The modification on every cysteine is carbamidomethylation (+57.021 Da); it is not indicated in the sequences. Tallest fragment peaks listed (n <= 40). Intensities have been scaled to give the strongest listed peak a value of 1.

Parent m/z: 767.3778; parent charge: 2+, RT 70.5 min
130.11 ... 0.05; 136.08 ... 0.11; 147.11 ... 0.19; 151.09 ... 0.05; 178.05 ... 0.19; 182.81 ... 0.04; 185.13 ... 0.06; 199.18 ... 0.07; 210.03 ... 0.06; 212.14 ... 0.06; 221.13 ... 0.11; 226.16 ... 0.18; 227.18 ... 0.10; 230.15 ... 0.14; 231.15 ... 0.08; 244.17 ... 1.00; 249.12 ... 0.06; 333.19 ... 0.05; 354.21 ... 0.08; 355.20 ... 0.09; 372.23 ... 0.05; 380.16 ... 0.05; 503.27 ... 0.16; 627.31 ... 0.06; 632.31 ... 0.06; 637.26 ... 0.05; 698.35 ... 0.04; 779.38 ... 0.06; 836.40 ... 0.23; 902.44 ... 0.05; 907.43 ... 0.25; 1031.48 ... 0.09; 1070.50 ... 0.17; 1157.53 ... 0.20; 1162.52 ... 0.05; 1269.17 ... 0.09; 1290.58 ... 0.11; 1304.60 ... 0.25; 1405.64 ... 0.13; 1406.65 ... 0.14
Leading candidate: KTFSYAGFEMQPK
Confidence in the match: very strong, 99%
PTMs: none; Chemical formula: C71H104N16O20S; Calculated mass: 1532.7334 Da; Mass error: +5.0 ppm; Matched intensity: 82%; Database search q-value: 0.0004; Measured neutral mass: 1532.741 Da
Peak assignments: 136.08 = Y immonium | 147.11 = y(1) | 212.14 = b(2)-H2O | 221.13 = int(TF-CO) | 226.16 = y(2)-H2O | 230.15 = b(2) | 244.17 = y(2) | 249.12 = int(TF) | 354.21 = y(3)-H2O | 355.20 = y(3)-NH3 | 372.23 = y(3) | 503.27 = y(4) | 627.31 = b(5) | 632.31 = y(5) | 698.35 = b(6) | 779.38 = y(6) | 836.40 = y(7) | 902.44 = b(8) | 907.43 = y(8) | 1031.48 = b(9) | 1070.50 = y(9) | 1157.53 = y(10) | 1162.52 = b(10) | 1290.58 = b(11) | 1304.60 = y(11) | 1405.64 = y(12) | 1406.65 = y(12) isotope

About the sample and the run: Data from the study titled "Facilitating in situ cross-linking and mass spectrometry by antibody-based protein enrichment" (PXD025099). Organism(s): Homo sapiens. The study tests whether antibody-based enrichment after in situ cross-linking of living cells raises the number of cross-links identified on a target protein and its interactors. Here cell lysates were immunoprecipitated with an antibody against the CCT chaperonin, after no cross-linking, formaldehyde cross-linking or DSS cross-linking. The sample: treatment: no cross-linker; extract: anti-CCT antibody immunoprecipitation. Enzymatic digestion was performed using trypsin. Tandem mass spectra were obtained on Q Exactive HF by means of HCD fragmentation.